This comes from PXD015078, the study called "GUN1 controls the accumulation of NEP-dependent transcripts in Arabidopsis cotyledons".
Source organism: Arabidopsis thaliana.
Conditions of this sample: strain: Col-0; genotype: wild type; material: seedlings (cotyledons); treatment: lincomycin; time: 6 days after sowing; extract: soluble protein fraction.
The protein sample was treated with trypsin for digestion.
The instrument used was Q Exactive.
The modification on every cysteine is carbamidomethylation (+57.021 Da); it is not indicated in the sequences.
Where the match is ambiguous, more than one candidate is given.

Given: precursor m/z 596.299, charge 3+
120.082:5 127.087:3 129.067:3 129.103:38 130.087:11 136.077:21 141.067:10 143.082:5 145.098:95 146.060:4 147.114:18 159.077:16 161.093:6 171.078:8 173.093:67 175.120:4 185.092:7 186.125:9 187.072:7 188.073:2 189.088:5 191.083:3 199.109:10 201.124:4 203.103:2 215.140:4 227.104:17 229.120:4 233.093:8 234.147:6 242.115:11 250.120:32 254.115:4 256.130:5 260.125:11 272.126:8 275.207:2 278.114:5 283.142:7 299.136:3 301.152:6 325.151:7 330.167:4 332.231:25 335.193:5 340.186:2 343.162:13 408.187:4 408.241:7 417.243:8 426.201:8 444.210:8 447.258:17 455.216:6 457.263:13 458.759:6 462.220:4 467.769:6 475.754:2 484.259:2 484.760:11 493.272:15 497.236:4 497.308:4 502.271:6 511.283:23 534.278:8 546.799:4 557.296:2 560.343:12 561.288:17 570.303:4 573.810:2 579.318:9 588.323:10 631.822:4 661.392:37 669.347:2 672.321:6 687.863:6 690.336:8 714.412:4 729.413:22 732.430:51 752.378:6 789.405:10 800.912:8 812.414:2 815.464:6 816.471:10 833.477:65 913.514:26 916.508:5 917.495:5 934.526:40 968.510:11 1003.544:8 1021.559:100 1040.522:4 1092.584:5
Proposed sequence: GEPEIDTQKVEPETSK
Reliability: fairly confident, 90%
Mods: none; Calculated mass: 1785.8632 Da; Explained intensity: 15%; Cleavages seen: 11 of 15; Observed mass: 1785.875 Da
Labelled peaks:
| m/z | ion |
|---|---|
| 129.103 | y1-H2O+ |
| 147.114 | y1+ |
| 561.288 | y5+ |
| 159.077 | a2+ |
| 130.087 | y1-NH3+ |
| 789.405 | y7+ |
| 534.278 | y14+++ |
| 800.912 | y14++ |
| 690.336 | y6+ |
| 187.072 | b2+ |
| 687.863 | y12++ |
| 752.378 | y13++ |
| 234.147 | y2+ |
| 672.321 | y6-H2O+ |
| 917.495 | y8+ |
| 335.193 | y3+ |
| 256.130 | a3+ |
| 573.810 | y10++ |
| 188.073 | b2+ iso1 |